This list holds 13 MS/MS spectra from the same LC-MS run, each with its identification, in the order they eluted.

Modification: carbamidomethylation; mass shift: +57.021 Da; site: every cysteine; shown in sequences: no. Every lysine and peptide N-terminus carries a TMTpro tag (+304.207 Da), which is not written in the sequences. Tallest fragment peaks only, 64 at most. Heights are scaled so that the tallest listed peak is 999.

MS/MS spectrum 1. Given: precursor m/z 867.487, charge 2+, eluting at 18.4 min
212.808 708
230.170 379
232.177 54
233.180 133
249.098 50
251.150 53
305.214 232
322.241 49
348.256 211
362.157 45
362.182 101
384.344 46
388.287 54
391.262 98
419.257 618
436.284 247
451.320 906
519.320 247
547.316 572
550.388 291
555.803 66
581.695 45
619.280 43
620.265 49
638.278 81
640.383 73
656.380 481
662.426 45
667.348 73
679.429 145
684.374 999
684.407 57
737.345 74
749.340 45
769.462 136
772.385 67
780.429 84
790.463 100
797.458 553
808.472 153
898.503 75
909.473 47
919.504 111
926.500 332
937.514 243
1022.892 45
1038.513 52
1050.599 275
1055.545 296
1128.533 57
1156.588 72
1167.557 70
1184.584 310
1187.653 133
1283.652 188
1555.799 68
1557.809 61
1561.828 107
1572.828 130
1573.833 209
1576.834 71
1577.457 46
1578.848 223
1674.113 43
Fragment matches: 251.150 int(HL); 305.214 cleaved tag; 391.262 a1; 419.257 b1; 451.320 y1; 519.320 a2; 547.316 b2; 550.388 y2; 656.380 a3; 667.348 b3-NH3; 679.429 y3; 684.374 b3; 769.462 a4; 780.429 b4-NH3; 790.463 y4-H2O; 797.458 b4; 808.472 y4; 898.503 a5; 909.473 b5-NH3; 919.504 y5-H2O; 926.500 b5; 937.514 y5; 1038.513 b6-NH3; 1050.599 y6; 1055.545 b6; 1156.588 a7; 1167.557 b7-NH3; 1184.584 b7; 1187.653 y7; 1283.652 b8
Top hit: NQHLEEEVK
How sure: 99%
Formula: C63[13C]14H126N16[15N]4O24
Bond coverage: 8 of 8
Order not fixed by the main ion series: none

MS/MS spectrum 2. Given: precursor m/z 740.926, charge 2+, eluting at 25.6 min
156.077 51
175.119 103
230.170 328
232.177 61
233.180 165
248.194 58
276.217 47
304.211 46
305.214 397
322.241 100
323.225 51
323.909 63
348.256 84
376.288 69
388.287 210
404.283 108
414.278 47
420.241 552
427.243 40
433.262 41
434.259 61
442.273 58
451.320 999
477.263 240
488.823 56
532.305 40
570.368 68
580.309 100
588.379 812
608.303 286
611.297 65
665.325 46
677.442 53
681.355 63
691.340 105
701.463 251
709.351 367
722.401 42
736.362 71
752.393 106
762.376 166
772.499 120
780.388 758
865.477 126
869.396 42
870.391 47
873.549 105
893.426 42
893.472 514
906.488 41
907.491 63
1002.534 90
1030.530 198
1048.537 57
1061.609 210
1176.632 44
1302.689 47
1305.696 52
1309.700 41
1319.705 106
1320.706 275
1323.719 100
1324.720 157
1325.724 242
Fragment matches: 305.214 cleaved tag; 420.241 b1; 451.320 y1; 477.263 b2; 570.368 y2-H2O; 580.309 a3; 588.379 y2; 608.303 b3; 681.355 a4; 691.340 b4-H2O; 701.463 y3; 709.351 b4; 752.393 a5; 762.376 b5-H2O; 772.499 y4; 780.388 b5; 865.477 a6; 873.549 y5; 893.472 b6; 1002.534 a7; 1030.530 b7; 1061.609 y7
Top hit: DGMTALHK
How sure: 99%
Formula: C52[13C]14H111N13[15N]4O18S
Bond coverage: 7 of 7
Order not fixed by the main ion series: none

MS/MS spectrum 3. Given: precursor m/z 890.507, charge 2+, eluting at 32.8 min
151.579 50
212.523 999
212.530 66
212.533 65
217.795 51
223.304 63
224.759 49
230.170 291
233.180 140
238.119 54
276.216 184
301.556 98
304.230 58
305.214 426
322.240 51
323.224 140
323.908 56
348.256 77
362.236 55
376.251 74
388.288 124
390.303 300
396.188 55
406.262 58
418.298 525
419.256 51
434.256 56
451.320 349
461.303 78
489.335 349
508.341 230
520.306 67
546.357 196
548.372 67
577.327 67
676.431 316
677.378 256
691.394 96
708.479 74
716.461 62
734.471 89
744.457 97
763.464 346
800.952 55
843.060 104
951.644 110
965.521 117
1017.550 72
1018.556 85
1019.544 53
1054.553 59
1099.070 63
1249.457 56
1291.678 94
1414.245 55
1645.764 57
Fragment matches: 305.214 cleaved tag; 390.303 a1; 418.298 b1; 451.320 y1; 489.335 b2; 508.341 y2; 546.357 b3; 676.431 y4; 716.461 a5; 744.457 b5; 763.464 y5; 965.521 y7; 1017.550 b8; 1018.556 y8-H2O; 1291.678 y11
Top hit: LAGPTASDSPAGK
How sure: 99%
Formula: C65[13C]14H132N16[15N]4O25
Bond coverage: 9 of 12
Order not fixed by the main ion series: P4-T5, S7-D8, P10-A11

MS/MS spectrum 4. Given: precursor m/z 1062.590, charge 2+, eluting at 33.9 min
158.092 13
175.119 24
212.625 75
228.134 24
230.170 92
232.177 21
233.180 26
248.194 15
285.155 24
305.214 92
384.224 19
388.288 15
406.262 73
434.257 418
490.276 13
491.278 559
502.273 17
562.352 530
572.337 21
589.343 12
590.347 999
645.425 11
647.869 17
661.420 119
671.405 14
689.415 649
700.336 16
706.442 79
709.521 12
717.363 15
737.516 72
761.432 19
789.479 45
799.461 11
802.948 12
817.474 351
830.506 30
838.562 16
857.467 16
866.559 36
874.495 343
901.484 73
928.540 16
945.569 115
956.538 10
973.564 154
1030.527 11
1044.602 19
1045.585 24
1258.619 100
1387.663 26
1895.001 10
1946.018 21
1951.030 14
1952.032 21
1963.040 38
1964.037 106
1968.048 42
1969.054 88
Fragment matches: 158.092 y1-NH3; 175.119 y1; 305.214 cleaved tag; 502.273 y5; 700.336 y7-NH3; 709.521 a1; 717.363 y7; 737.516 b1; 761.432 b8 2+; 802.948 b9-H2O 2+; 838.562 a2; 866.559 b2; 901.484 y9; 1030.527 y10; 1258.619 y12; 1387.663 y13
Top hit: KEPMEALNTAQGAR
How sure: 90%
Formula: C78[13C]14H156N22[15N]4O28S
Bond coverage: 8 of 13
Order not fixed by the main ion series: P3-M4, A6-L7, A10-A13

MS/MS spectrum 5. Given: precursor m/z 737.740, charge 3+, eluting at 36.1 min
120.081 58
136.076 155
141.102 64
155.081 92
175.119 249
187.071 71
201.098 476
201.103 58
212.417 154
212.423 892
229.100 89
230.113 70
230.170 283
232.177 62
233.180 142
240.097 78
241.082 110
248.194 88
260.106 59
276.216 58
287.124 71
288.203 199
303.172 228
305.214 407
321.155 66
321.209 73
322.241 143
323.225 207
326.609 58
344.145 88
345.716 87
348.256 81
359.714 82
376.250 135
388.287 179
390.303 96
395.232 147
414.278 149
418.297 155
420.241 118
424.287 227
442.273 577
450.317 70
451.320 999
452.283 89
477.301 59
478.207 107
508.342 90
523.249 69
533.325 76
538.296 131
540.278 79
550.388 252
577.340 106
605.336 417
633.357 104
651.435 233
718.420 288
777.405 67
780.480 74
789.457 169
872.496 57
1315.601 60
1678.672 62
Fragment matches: 136.076 Y immonium; 303.172 b2 2+; 305.214 cleaved tag; 359.714 b3 2+; 395.232 b4 2+; 414.278 a1; 442.273 b1; 451.320 y1; 538.296 b7 2+; 550.388 y2; 577.340 a2; 605.336 b2; 651.435 y3; 718.420 b3; 780.480 y4; 789.457 b4; 872.496 b5-H2O
Top hit: HYIATQGPMQETVK
How sure: 99%
Formula: C86[13C]14H161N21[15N]4O28S
Bond coverage: 9 of 13
Order not fixed by the main ion series: T5-G7, P8-Q10

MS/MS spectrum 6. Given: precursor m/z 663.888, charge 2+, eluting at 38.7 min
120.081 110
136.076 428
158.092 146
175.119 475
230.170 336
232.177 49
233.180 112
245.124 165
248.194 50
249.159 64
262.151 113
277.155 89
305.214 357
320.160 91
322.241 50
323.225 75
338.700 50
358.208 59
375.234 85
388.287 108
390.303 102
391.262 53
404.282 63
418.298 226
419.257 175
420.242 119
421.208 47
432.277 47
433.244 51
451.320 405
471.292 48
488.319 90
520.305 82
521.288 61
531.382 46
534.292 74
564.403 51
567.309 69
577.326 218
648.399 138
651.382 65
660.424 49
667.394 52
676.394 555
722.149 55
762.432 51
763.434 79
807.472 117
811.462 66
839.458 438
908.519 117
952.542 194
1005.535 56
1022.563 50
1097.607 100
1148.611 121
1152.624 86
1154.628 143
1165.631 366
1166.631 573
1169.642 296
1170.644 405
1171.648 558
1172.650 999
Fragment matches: 136.076 Y immonium; 158.092 y1-NH3; 175.119 y1; 245.124 y2-NH3; 262.151 y2; 305.214 cleaved tag; 320.160 int(GVY); 358.208 y3-NH3; 375.234 y3; 391.262 a1; 419.257 b1; 421.208 int(TGVY); 433.244 int(GVYL); 471.292 y4-NH3; 488.319 y4; 520.305 b2; 577.326 b3; 648.399 a4; 651.382 y5; 676.394 b4; 807.472 y7; 811.462 a5; 839.458 b5; 908.519 y8; 952.542 b6
Top hit: NTGVYLISR
How sure: 99%
Formula: C53[13C]7H100N14[15N]2O17
Bond coverage: 8 of 8
Order not fixed by the main ion series: none

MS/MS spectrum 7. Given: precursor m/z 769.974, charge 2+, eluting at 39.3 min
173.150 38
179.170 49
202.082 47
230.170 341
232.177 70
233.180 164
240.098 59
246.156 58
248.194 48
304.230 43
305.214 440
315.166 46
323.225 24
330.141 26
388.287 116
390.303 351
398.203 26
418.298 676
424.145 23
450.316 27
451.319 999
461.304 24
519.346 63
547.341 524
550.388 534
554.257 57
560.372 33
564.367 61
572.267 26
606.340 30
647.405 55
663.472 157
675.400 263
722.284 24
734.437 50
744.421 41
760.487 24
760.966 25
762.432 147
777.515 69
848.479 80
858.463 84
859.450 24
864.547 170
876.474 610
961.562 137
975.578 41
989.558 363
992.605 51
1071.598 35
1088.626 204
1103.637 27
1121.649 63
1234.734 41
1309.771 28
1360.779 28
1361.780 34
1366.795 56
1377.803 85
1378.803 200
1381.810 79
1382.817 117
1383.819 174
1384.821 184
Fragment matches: 202.082 int(SN); 305.214 cleaved tag; 315.166 int(SNI); 330.141 int(QSN); 390.303 a1; 418.298 b1; 451.319 y1; 519.346 a2; 547.341 b2; 550.388 y2; 647.405 a3; 663.472 y3; 675.400 b3; 734.437 a4; 744.421 b4-H2O; 760.487 y4-NH3; 760.966 p-H2O 2+; 762.432 b4; 777.515 y4; 848.479 a5; 858.463 b5-H2O; 859.450 b5-NH3; 864.547 y5; 876.474 b5; 961.562 a6; 975.578 y6-NH3; 989.558 b6; 992.605 y6; 1071.598 b7-NH3; 1088.626 b7; 1103.637 y7-H2O; 1121.649 y7
Top hit: LEQSNIVK
How sure: 99%
Formula: C56[13C]14H121N13[15N]4O20
Bond coverage: 7 of 7
Order not fixed by the main ion series: none

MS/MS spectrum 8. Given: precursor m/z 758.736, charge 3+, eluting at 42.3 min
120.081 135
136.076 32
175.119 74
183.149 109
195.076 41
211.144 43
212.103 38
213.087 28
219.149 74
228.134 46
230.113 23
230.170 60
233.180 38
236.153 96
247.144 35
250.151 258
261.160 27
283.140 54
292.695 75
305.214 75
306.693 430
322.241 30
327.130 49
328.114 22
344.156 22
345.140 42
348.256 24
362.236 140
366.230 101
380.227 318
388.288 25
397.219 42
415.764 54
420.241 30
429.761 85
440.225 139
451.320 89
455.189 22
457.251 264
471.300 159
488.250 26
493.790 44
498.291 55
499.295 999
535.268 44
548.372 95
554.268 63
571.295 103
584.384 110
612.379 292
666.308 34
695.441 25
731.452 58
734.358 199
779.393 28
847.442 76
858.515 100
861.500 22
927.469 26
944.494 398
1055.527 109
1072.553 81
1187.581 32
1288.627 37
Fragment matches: 120.081 F immonium; 136.076 Y immonium; 175.119 y1; 183.149 int(PI-CO); 211.144 int(PI); 212.103 int(NP); 219.149 int(FV-CO); 228.134 int(VQ); 230.113 int(QT); 247.144 int(FV); 250.151 b2 2+; 261.160 int(IF); 283.140 int(PGQ); 305.214 cleaved tag; 306.693 b3 2+; 327.130 int(QTD-H2O); 345.140 int(QTD); 362.236 b1; 380.227 b4 2+; 429.761 b5 2+; 440.225 y4-NH3; 457.251 y4; 471.300 a2; 488.250 int(PIYN); 493.790 b6 2+; 499.295 b2; 554.268 y5-NH3; 571.295 y5; 584.384 a3; 612.379 b3; 734.358 y6; 847.442 y7; 858.515 b5; 927.469 y8-NH3; 944.494 y8; 1055.527 y9-NH3; 1072.553 y9; 1187.581 y10; 1288.627 y11
Top hit: GHIFVQTDQPIYNPGQR
How sure: 99%
Formula: C96[13C]7H157N27[15N]2O29
Bond coverage: 14 of 16
Order not fixed by the main ion series: P14-Q16

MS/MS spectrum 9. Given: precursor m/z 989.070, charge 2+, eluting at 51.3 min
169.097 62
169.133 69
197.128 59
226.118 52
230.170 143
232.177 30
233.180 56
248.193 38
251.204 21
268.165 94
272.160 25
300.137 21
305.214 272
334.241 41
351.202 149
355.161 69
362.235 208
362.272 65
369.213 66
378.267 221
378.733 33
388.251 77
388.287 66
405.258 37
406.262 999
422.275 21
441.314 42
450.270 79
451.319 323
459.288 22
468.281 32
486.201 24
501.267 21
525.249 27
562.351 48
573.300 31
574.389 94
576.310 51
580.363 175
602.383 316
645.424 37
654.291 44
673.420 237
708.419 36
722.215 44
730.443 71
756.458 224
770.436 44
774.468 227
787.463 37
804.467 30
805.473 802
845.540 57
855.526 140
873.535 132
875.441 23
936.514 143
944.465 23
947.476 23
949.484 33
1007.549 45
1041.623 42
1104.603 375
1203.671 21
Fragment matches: 169.097 int(PA); 169.133 int(PV-CO); 197.128 int(PV); 226.118 int(PQ); 268.165 int(PVA); 272.160 int(VAT); 300.137 int(PAM); 305.214 cleaved tag; 355.161 int(PQE); 369.213 int(PVAT); 378.267 a1; 406.262 b1; 451.319 y1; 468.281 int(PVATV); 486.201 int(MPQE); 525.249 int(PAMPQ); 562.351 y2-H2O; 574.389 a3; 580.363 y2; 602.383 b3; 645.424 a4; 654.291 int(PAMPQE); 673.420 b4; 708.419 y3; 756.458 b5-H2O; 774.468 b5; 787.463 y4-H2O; 805.473 y4; 845.540 a6; 855.526 b6-H2O; 873.535 b6; 936.514 y5; 1007.549 y6; 1041.623 b8; 1104.603 y7; 1203.671 y8
Top hit: TPVATVPAMPQEK
How sure: 99%
Formula: C76[13C]14H151N17[15N]4O25S
Bond coverage: 11 of 12
Order not fixed by the main ion series: P2-V3

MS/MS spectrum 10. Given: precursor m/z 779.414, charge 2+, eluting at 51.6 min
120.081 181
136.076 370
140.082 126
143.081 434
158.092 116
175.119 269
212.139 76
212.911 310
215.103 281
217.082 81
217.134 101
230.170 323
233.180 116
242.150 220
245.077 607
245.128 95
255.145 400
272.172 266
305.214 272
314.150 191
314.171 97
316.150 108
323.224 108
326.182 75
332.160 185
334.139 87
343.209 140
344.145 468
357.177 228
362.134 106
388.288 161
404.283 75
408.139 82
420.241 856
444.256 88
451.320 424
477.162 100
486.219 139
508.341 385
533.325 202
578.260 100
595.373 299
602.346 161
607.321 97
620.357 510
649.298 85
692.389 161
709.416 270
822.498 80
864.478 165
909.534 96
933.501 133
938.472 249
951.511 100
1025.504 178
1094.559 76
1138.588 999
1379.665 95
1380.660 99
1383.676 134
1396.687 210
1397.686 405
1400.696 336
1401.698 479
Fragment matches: 120.081 F immonium; 136.076 Y immonium; 158.092 y1-NH3; 175.119 y1; 255.145 y2-NH3; 272.172 y2; 305.214 cleaved tag; 314.150 int(SPF-H2O); 326.182 y3-NH3; 332.160 int(SPF); 343.209 y3; 420.241 b1; 444.256 y4; 533.325 b2; 602.346 b3-H2O; 607.321 y5; 620.357 b3; 864.478 b5; 933.501 b6-H2O; 938.472 y8; 951.511 b6; 1025.504 y9; 1138.588 y10
Top hit: DISPFSYTAPR
How sure: 99%
Formula: C65[13C]7H109N15[15N]2O21
Bond coverage: 9 of 10
Order not fixed by the main ion series: P4-F5

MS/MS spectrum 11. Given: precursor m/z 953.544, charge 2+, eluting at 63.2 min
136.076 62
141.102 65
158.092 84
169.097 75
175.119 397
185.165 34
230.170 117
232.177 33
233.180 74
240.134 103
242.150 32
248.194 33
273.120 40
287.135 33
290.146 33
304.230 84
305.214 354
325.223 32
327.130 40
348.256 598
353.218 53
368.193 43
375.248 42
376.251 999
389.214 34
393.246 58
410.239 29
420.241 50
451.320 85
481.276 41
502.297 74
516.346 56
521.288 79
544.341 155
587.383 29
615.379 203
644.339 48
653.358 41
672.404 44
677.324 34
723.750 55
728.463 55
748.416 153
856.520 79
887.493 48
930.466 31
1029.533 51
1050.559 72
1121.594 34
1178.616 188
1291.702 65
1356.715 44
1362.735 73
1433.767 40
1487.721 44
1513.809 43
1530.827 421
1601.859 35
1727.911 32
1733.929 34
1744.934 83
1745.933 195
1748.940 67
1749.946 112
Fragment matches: 136.076 Y immonium; 141.102 int(PA-CO); 158.092 y1-NH3; 169.097 int(PA); 175.119 y1; 240.134 int(PAA); 242.150 int(AIG); 273.120 y2-NH3; 287.135 int(SQA); 290.146 y2; 305.214 cleaved tag; 348.256 a1; 353.218 int(PAAI); 376.251 b1; 389.214 y3; 410.239 int(PAAIG); 481.276 int(PAAIGA); 502.297 y4; 516.346 a3; 544.341 b3; 587.383 a4; 615.379 b4; 672.404 y6; 728.463 b5; 856.520 b7; 887.493 y8; 1050.559 y9; 1121.594 y10; 1178.616 y11; 1291.702 y12; 1362.735 y13; 1433.767 y14; 1513.809 y15-NH3; 1530.827 y15
Top hit: APAAIGAYSQAVLVDR
How sure: 99%
Formula: C79[13C]7H141N21[15N]2O25
Bond coverage: 13 of 15
Order not fixed by the main ion series: S9-Q10, A11-V12

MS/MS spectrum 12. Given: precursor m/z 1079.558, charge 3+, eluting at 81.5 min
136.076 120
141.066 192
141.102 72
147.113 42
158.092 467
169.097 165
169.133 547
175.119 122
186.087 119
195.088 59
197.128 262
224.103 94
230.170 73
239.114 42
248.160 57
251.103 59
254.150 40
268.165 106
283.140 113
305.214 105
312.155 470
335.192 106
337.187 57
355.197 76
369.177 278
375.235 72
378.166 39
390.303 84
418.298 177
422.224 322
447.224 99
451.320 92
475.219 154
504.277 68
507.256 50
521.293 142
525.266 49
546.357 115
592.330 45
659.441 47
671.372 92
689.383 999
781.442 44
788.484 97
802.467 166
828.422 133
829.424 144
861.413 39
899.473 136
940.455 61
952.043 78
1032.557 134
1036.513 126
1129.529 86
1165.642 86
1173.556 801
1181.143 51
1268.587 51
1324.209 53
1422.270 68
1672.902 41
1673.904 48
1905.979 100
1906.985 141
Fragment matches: 136.076 Y immonium; 158.092 y1-NH3; 175.119 y1; 305.214 cleaved tag; 375.235 y3; 378.166 int(YVD); 390.303 a1; 418.298 b1; 504.277 y4; 546.357 b2; 659.441 b3; 788.484 b4; 861.413 y7; 940.455 y24 3+; 1032.557 b15 2+; 1036.513 y18 2+; 1165.642 b7; 1173.556 y10
Top hit: LQLEYVDVVFANRPDPNTPMEETVR
How sure: 90%
Formula: C137[13C]7H227N35[15N]2O45S
Bond coverage: 10 of 24
Order not fixed by the main ion series: Y5-D7, V8-D15, P16-T18, P19-E21, T23-V24

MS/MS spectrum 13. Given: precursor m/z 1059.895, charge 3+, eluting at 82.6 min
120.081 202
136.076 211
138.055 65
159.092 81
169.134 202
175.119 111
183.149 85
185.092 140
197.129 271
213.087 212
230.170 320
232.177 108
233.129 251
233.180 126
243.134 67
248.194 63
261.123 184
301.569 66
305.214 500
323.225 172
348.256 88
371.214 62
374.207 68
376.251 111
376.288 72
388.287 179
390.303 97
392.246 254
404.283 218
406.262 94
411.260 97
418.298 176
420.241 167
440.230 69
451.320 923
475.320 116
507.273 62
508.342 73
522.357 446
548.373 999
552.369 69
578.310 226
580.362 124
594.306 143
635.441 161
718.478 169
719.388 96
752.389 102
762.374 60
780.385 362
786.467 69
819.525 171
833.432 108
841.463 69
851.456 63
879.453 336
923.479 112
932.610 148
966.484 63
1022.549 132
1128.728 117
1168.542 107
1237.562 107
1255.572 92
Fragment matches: 136.076 Y immonium; 159.092 W immonium; 305.214 cleaved tag; 374.207 int(PYL); 392.246 a1; 420.241 b1; 451.320 y1; 507.273 b2; 522.357 y2; 594.306 b3; 635.441 y3; 718.478 y4-H2O; 752.389 a4; 762.374 b4-H2O; 780.385 b4; 819.525 y5-CH4SO; 851.456 a5; 879.453 b5; 932.610 y6-CH4SO; 966.484 b6; 1128.728 y8-CH4SO; 1168.542 b8; 1237.562 b9-H2O; 1255.572 b9
Top hit: DSSWVSSDSPYLLEDPVLM[+15.9949]TIAK
How sure: 90%
Formula: C130[13C]14H227N27[15N]4O46S
Bond coverage: 11 of 22
Order not fixed by the main ion series: S7-D8, P10-T20

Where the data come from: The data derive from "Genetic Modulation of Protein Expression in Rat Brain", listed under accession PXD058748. Sample: Rattus norvegicus. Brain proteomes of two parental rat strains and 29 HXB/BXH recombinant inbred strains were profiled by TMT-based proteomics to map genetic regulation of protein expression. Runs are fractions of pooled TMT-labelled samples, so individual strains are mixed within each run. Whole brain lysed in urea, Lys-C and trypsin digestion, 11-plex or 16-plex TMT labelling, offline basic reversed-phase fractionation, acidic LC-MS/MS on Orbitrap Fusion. Enzymatic digestion was performed using trypsin. Run on Orbitrap Fusion, fragmented with HCD.